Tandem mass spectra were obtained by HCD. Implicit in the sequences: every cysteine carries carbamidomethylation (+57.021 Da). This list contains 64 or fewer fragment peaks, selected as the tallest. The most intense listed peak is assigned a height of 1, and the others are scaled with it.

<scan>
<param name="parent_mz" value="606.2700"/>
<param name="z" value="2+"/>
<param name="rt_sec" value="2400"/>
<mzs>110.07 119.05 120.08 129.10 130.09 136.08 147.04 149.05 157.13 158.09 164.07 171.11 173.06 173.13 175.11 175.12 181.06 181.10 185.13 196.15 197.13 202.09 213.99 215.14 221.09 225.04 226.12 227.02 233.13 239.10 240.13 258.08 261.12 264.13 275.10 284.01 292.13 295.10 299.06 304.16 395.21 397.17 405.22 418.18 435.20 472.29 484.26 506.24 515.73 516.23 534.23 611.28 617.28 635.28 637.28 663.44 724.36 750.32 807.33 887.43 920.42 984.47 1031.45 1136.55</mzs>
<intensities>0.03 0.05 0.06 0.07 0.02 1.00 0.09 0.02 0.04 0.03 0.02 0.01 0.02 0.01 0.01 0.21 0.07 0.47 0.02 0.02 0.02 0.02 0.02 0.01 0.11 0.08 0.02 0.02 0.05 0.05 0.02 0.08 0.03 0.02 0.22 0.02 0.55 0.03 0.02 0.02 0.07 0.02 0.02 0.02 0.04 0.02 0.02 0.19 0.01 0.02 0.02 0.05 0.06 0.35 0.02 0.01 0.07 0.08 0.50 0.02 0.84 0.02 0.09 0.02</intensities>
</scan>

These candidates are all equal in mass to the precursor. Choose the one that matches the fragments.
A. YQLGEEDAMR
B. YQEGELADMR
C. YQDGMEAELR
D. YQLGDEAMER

D = YQLGDEAMER.

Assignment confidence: probable
Matched peaks: 175.12 (y1), 304.16 (y2), 435.20 (y3), 506.24 (y4), 635.28 (y5), 750.32 (y6), 807.33 (y7), 920.42 (y8), 292.13 (b2), 405.22 (b3), 158.09 (y1-NH3), 418.18 (y3-NH3), 617.28 (y5-H2O), 1031.45 (y9-NH3), 515.73 (y9-H2O 2+), 516.23 (y9-NH3 2+), 275.10 (b2-NH3), 264.13 (a2), 171.11 (int. LG), 173.06 (int. GD), 136.08 (imm. Y)